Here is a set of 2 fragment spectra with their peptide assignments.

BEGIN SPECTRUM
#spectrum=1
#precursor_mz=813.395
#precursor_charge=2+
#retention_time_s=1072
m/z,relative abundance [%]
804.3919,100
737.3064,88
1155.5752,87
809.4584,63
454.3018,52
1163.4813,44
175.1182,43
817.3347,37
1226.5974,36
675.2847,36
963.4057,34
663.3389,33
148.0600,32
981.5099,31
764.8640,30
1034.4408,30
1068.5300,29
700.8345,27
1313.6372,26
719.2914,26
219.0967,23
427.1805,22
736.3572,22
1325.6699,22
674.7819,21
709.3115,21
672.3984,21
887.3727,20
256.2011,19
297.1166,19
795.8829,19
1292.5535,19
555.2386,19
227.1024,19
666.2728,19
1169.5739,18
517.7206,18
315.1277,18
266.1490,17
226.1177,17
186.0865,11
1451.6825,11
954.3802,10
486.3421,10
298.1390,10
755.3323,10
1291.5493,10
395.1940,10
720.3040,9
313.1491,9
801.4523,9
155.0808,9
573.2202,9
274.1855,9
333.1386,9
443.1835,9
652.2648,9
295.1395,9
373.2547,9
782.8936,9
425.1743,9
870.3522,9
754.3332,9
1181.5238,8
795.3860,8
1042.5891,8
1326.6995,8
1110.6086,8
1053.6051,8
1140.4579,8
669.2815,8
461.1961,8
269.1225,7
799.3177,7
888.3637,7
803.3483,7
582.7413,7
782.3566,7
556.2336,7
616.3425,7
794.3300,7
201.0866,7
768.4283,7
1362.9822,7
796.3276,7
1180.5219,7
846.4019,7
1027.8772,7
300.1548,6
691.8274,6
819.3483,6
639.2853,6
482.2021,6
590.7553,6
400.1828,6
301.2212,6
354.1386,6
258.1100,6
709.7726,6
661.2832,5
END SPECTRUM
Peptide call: PGASSGTSGDHGELVVR
ID confidence: 0.99
Modifications: none
Molecular formula: C66H108N22O26
Precursor neutral mass: 1624.775 Da
Assigned peaks: {"y1": 175.1182, "y2": 274.1855, "y3": 373.2547, "y4": 486.3421, "y6": 672.3984, "y7": 809.4584, "y9": 981.5099, "y10": 1068.5300, "y11": 1169.5739, "y12": 1226.5974, "y13": 1313.6372, "y14(2+)": 700.8345, "y15(2+)": 736.3572, "y16(2+)": 764.8640, "b2": 155.0808, "b3": 226.1177, "b4": 313.1491, "b5": 400.1828, "b10": 817.3347, "b11": 954.3802, "b13": 1140.4579, "b16": 1451.6825, "y14-H2O(2+)": 691.8274, "b4-H2O": 295.1395, "b10-H2O": 799.3177, "precursor-H2O(2+)": 804.3919, "internal-GEL": 300.1548, "internal-SSGT": 333.1386}

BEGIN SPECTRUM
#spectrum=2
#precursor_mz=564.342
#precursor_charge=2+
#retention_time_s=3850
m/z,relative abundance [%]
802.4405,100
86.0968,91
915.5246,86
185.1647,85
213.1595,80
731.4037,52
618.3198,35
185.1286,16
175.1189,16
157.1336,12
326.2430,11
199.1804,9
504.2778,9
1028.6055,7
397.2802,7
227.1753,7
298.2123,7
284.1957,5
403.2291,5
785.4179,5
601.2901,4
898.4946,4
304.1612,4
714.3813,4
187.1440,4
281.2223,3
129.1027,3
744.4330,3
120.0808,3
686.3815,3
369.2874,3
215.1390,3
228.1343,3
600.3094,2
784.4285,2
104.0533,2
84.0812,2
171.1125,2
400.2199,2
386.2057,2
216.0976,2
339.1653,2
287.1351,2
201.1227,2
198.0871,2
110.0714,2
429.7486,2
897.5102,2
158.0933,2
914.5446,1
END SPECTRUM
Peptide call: VLIALNTVER
ID confidence: 0.99
Modifications: none
Molecular formula: C50H90N14O15
Precursor neutral mass: 1126.669 Da
Assigned peaks: {"y1": 175.1189, "y2": 304.1612, "y3": 403.2291, "y4": 504.2778, "y5": 618.3198, "y6": 731.4037, "y7": 802.4405, "y8": 915.5246, "y9": 1028.6055, "b2": 213.1595, "b3": 326.2430, "b4": 397.2802, "y1-NH3": 158.0933, "y2-NH3": 287.1351, "y3-NH3": 386.2057, "y5-H2O": 600.3094, "y5-NH3": 601.2901, "y6-NH3": 714.3813, "y7-H2O": 784.4285, "y7-NH3": 785.4179, "y8-H2O": 897.5102, "y8-NH3": 898.4946, "a2": 185.1647, "a4": 369.2874, "internal-IA-CO": 157.1336, "internal-IA": 185.1286, "internal-NT-H2O": 198.0871, "internal-LI-CO": 199.1804, "internal-TV": 201.1227, "internal-NT": 216.0976, "internal-LI": 227.1753, "internal-LN": 228.1343, "internal-LIA": 298.2123, "internal-ALNT": 400.2199, "imm. L/I": 86.0968}

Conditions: Organism(s): Homo sapiens. MS/MS fragmentation: HCD.